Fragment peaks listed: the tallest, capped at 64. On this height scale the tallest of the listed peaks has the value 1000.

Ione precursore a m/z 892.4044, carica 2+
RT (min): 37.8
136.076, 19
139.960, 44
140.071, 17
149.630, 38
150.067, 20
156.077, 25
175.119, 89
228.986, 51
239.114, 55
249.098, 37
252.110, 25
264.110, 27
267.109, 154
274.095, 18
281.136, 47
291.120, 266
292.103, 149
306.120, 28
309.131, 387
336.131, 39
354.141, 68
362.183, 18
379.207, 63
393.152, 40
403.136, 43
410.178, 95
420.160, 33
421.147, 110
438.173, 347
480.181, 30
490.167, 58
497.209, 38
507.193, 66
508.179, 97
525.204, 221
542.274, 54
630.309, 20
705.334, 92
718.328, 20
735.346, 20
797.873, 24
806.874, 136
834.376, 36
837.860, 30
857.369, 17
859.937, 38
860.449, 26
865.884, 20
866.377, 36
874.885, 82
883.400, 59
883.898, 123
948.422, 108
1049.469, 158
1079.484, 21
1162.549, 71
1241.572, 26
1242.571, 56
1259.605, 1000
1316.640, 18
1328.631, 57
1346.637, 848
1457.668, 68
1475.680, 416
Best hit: GNHESPLTNEYYGFR
Probability: 0.99
Other candidates: none close
Mods: none
Molecular formula: C79H110N22O26
Calculated monoisotopic mass: 1782.7962 Da
Error: -1.1 ppm
Share of listed intensity explained: 89%
Backbone bonds with an ion: 12 of 14
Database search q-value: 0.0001
Neutral mass: 1782.794 Da
Peak assignments: 175.119 = y1 +R | 379.207 = y3 +GF | 542.274 = y4 +Y | 705.334 = y5 +Y | 834.376 = y6 +E | 948.422 = y7 +N | 1049.469 = y8 +T | 1162.549 = y9 +L | 1259.605 = y10 +P | 630.309 = y10²⁺ | 1346.637 = y11 +S | 1475.680 = y12 +E | 806.874 = y13²⁺ +H | 309.131 = b3 +GNH | 438.173 = b4 +E | 525.204 = b5 +S | 735.346 = b7 +PL | 1079.484 = b10 +TNE | 362.183 = y3-NH3 | 1242.571 = y10-NH3 | 1328.631 = y11-H2O | 1457.668 = y12-H2O | 797.873 = y13-H2O²⁺ | 291.120 = b3-H2O | 292.103 = b3-NH3 | 420.160 = b4-H2O | 421.147 = b4-NH3 | 507.193 = b5-H2O | 508.179 = b5-NH3 | 281.136 = a3 | 410.178 = a4 | 497.209 = a5 | 883.400 = p-H2O²⁺ | 883.898 = p-NH3²⁺ | 239.114 = int(HE-CO) | 249.098 = int(HE-H2O) | 252.110 = int(NH) | 267.109 = int(HE) | 336.131 = int(HES-H2O) | 354.141 = int(HES) | 136.076 = imm(Y)

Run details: The enzyme used for digestion was trypsin. Spectra were recorded on Orbitrap Exploris 480 using HCD fragmentation.